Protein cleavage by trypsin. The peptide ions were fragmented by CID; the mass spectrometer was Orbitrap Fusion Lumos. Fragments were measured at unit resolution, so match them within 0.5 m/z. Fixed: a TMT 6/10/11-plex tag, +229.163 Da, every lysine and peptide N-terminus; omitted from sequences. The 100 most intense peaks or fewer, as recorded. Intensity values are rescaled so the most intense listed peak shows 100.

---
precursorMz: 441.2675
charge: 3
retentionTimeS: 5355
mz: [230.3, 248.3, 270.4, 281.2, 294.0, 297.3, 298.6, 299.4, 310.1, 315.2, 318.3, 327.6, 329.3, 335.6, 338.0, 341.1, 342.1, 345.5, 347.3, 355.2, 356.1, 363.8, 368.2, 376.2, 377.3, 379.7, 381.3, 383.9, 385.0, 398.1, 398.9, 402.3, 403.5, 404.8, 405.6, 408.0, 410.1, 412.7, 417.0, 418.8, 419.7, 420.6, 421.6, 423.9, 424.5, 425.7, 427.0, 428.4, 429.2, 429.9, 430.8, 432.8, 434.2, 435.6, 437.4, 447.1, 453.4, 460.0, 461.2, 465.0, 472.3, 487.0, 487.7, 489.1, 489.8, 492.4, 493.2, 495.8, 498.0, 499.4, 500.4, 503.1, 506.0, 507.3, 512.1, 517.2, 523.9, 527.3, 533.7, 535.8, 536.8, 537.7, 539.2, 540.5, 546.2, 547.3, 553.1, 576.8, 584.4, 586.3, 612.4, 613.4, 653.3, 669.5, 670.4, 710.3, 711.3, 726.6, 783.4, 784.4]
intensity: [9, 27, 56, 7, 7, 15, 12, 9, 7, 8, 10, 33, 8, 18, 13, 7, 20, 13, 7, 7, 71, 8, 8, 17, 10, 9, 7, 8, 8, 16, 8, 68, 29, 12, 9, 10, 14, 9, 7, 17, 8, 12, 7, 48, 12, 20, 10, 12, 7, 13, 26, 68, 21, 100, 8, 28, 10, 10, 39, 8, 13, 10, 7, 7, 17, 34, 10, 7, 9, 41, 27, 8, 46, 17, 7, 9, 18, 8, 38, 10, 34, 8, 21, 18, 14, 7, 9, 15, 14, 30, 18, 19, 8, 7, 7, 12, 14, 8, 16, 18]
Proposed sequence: VVALGGGHGLGR (confidence 0.99)
Mods: only the fixed ones; Calculated mass: 1320.7829 Da
Matched peaks:
402.3 y4
539.2 y5
270.4 y5++
653.3 y7
327.6 y7++
710.3 y8
356.1 y8++
329.3 b1
428.4 b2
499.4 b3
612.4 b4
669.5 b5
726.6 b6
363.8 b6++
461.2 b8++
435.6 p-H2O+++